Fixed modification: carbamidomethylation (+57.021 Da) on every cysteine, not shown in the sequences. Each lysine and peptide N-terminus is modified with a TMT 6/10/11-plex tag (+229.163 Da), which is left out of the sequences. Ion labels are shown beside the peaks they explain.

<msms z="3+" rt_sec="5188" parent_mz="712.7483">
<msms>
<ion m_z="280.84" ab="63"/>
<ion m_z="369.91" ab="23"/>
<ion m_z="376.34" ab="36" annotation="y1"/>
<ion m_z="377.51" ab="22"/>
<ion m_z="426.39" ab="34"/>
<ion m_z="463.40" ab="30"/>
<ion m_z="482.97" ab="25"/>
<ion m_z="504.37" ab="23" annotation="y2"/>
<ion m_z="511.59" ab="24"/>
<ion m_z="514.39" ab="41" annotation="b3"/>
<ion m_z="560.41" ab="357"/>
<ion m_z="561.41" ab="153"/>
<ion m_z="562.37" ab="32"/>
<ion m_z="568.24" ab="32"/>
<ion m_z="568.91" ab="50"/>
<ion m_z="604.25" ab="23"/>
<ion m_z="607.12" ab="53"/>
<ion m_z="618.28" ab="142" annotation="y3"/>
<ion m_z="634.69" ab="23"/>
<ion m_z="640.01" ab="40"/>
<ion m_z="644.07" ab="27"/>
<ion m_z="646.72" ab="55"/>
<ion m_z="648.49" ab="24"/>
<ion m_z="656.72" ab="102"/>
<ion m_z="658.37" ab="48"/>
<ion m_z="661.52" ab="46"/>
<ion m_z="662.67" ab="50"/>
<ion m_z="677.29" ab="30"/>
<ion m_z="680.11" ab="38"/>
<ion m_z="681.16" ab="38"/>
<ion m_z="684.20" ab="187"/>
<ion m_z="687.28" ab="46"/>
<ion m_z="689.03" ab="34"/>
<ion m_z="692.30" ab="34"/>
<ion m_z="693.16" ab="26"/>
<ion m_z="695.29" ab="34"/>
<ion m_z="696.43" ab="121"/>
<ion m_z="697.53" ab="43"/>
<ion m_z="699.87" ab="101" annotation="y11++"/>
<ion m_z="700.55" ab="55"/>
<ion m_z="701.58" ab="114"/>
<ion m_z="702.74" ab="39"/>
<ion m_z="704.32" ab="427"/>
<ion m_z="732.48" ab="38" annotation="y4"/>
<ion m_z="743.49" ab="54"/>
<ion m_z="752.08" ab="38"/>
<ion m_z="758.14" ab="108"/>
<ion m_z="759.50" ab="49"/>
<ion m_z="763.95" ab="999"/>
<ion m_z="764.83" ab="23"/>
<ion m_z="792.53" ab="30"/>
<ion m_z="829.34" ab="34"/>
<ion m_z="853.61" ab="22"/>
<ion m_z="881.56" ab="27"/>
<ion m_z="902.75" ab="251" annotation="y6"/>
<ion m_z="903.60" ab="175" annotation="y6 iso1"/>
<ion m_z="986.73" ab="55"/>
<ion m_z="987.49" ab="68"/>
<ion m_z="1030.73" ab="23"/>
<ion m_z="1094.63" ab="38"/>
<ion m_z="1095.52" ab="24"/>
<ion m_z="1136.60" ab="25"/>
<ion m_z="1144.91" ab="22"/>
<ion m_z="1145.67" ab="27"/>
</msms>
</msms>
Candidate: AVNSHLLGNVGINNQK (confidence 90%)
Error: +0.7 ppm | Intensity explained: 16% | Backbone bonds with an ion: 7 of 15 | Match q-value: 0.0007 | Protein: Golgin-45 (BLZF1, Q9H2G9) | Residues: 305-320 | Organism: Homo sapiens | Neutral mass: 2135.223 Da

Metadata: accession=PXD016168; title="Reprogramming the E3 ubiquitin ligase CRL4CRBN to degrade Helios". The sample under study is from Homo sapiens. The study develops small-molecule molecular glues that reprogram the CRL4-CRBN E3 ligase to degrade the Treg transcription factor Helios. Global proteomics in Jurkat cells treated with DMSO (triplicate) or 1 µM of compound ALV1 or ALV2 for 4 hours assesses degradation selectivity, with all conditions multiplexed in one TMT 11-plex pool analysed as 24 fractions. The proteins had been digested by trypsin. Acquisition: CID on Orbitrap Fusion Lumos. Fragments were measured at unit resolution, so match them within 0.5 m/z.